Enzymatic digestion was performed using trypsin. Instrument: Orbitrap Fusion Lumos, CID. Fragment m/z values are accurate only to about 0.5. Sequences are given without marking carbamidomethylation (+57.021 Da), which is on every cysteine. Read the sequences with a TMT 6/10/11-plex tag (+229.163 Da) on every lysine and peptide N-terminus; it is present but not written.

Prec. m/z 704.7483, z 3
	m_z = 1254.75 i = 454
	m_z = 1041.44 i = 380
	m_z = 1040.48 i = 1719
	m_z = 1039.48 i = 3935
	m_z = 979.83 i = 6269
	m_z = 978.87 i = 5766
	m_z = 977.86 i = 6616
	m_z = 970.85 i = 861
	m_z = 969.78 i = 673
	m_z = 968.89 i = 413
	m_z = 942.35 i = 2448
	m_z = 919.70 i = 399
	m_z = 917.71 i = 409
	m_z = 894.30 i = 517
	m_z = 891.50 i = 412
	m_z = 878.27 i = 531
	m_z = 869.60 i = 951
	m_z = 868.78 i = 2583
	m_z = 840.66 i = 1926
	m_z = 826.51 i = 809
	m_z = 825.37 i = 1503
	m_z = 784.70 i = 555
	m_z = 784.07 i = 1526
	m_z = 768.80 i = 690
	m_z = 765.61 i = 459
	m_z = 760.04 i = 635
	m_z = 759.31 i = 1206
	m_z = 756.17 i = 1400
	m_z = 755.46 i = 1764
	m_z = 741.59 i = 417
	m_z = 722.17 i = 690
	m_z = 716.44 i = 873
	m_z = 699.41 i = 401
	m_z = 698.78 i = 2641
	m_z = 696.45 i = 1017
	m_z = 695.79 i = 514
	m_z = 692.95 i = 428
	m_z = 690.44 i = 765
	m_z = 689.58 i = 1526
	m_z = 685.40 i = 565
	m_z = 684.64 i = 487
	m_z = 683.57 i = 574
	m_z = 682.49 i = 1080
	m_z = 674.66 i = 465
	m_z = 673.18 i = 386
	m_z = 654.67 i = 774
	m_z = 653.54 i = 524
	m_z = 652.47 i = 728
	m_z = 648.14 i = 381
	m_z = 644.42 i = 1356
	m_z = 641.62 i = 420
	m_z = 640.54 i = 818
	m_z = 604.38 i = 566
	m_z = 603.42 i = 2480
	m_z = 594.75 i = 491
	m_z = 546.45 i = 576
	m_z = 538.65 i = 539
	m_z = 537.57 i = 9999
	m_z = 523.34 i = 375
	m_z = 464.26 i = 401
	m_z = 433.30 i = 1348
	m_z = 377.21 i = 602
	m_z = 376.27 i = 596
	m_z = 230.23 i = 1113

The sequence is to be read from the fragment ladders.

Neutral mass 2111.223 Da (precursor m/z 704.7483, 3+).

Here is the y series, read from the C-terminus and starting from water plus a proton (19.018):
y1 376.27: +357.25 = K(+229.16)
y2 433.30: +57.03 = G
y3 546.45: +113.15 = L/I
y4 603.42: +56.97 = G
y5 716.44: +113.02 = L/I
Delta (MH+ - last y): 1395.79 = a stretch of undetermined residues

b ladder, starting at 1.007 for a proton, read from the N-terminus:
b1 377.21: +376.20 = F with the terminal +229.16
b2 464.26: +87.05 = S
b4 696.45: +232.19 = possibly M + T
b5 825.37: +128.92 = E
b7 1039.48: +214.11 = possibly D + V, or L/I + T

Given the precursor mass, the b ion at 1039.48 and the y ion at 716.44 break bonds that are 357.32 apart: K(+229.16)

Partial sequence: FS(232.19 Da)E(214.11 Da)KLGLGK. Read L as L or I.

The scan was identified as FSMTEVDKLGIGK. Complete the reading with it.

The gap of 232.19 is MT, calculated 232.088.
The gap of 214.11 is VD, calculated 214.095.
Calculated mass 2111.227 Da; observed 2111.223 Da.

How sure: 0.99
Fragment ions: 376.27: y(1) +K | 433.30: y(2) +G | 546.45: y(3) +I | 603.42: y(4) +G | 716.44: y(5) +L | 537.57: y(6)++ +K | 644.42: y(8)++ +VD | 759.31: y(10)++ +TE | 377.21: b(1) +F | 464.26: b(2) +S | 696.45: b(4) +MT | 825.37: b(5) +E | 1039.48: b(7) +VD | 755.46: b(9)++ +KL | 784.07: b(10)++ +G | 840.66: b(11)++ +I | 868.78: y(12)++ or b(12)++ | 604.38: y(4) isotope | 826.51: b(5) isotope | 1040.48: b(7) isotope